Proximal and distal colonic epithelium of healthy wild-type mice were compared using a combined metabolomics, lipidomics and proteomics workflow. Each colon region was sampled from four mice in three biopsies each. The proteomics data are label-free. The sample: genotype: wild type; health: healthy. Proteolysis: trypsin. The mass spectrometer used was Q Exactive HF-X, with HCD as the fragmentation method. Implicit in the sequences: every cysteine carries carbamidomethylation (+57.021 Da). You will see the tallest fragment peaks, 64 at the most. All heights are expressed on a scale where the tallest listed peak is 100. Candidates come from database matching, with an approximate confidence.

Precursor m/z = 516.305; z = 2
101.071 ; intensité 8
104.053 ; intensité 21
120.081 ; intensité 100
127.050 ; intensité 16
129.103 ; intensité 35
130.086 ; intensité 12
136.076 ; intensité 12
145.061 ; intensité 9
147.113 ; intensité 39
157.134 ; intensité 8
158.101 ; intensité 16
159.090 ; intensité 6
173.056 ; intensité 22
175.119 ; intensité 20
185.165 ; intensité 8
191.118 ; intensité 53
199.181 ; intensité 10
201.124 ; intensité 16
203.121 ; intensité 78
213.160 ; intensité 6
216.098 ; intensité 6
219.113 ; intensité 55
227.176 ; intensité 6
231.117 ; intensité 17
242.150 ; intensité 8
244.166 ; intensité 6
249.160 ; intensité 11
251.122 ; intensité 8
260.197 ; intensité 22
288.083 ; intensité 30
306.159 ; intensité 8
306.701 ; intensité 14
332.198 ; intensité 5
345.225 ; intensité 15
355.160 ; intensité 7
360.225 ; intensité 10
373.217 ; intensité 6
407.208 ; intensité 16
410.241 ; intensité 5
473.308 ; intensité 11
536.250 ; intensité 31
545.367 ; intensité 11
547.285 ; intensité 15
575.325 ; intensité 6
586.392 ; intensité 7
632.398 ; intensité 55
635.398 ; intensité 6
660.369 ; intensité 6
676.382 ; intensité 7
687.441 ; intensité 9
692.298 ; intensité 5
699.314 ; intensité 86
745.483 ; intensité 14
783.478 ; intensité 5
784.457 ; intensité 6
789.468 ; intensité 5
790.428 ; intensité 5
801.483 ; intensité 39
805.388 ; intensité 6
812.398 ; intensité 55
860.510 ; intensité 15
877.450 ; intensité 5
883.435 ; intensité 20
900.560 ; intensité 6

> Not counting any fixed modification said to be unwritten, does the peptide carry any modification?
Modifications to report: none.

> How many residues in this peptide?
The peptide has 9 residues.

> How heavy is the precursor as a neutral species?
The expression (m/z − 1.00728) × 2 evaluates to 1030.595 Da.

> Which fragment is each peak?
147.113  y(1)
360.225  y(3)
473.308  y(4)
586.392  y(5)
687.441  y(6)
801.483  y(7)
900.560  y(8)
231.117  b(2)
129.103  y(1)-H2O
130.086  y(1)-NH3
783.478  y(7)-H2O
784.457  y(7)-NH3
203.121  a(2)
104.053  imm M

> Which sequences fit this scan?
  MVNTLLNVK | probable, 90%
Another precursor seems to contribute: FAIYETMR, 2+, precursor 515.75. Ions: y(1) 175.119, b(2) 219.113, y(2) 306.159, b(3) 332.198, y(3) 407.208, y(4) 536.250, y(5) 699.314, y(6) 812.398, y(7) 883.435